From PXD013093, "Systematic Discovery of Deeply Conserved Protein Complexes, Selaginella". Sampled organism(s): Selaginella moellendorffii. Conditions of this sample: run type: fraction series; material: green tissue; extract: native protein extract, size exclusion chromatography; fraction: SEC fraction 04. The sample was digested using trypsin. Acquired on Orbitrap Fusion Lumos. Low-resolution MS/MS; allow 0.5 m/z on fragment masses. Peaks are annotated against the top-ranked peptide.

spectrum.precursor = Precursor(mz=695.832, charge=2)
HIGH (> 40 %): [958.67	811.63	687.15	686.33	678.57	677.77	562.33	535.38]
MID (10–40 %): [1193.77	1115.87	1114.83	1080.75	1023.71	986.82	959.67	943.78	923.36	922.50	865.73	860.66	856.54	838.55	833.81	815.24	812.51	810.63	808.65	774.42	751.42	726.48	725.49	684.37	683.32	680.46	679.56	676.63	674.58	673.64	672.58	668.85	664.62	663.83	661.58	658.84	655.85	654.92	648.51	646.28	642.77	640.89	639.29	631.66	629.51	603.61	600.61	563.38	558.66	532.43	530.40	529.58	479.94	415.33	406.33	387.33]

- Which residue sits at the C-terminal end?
  That is lysine (K).

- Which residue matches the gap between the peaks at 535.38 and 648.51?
  The gap amounts to 113.13; the matching residue is leucine or isoleucine (L/I) at residue mass 113.08.

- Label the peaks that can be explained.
  406.33  y4
415.33  b4-H2O
479.94  y8++
529.58  y9++
535.38  y5
562.33  b5-H2O
563.38  b5-H2O 13C
631.66  y11++
648.51  y6
687.15  p-H2O++
725.49  b6-H2O
726.48  b6-H2O 13C
811.63  y7
812.51  y7 13C
838.55  b7-H2O
856.54  b7
958.67  y8
959.67  y8 13C
1114.83  y10
1115.87  y10 13C

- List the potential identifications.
  EFGVM(+15.99)YIETSAK
Match probability: 99%

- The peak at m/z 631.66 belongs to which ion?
  The signal at m/z 631.66 corresponds to y11++, namely the last 11 residues (FGVMYIETSAK), charge 2+.